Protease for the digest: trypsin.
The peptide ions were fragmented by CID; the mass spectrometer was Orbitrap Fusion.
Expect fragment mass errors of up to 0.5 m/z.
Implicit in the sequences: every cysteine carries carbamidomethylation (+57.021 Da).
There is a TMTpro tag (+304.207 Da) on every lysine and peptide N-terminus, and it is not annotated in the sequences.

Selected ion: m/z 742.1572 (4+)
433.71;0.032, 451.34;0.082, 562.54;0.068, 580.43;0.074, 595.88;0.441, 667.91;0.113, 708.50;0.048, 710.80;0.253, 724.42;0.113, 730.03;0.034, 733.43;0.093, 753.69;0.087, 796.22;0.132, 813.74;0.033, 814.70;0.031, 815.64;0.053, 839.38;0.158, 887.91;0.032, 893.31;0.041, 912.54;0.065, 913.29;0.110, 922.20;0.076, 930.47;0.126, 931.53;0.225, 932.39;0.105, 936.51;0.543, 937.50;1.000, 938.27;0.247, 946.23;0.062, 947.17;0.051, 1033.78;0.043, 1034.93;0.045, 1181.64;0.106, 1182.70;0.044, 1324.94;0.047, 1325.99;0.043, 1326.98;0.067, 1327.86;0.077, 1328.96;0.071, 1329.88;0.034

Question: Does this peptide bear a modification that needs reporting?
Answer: None to report.

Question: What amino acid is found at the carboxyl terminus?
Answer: The residue is lysine (K).

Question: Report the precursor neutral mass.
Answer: Result 2964.600 Da; calc: (m/z − 1.00728) × 4.

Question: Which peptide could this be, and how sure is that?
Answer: KEQEGKGDSEEQQEK
Match probability: 99%

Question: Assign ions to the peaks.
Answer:
ion	m/z
y1	451.34
y2	580.43
b8³⁺	595.88
b10³⁺	667.91
y3	708.50
b11³⁺	710.80
b12³⁺	753.69
b13³⁺	796.22
b14³⁺	839.38
y11-H2O²⁺	913.29
y11²⁺	922.20
b9²⁺	936.51
y7	1181.64
y7 M+1	1182.70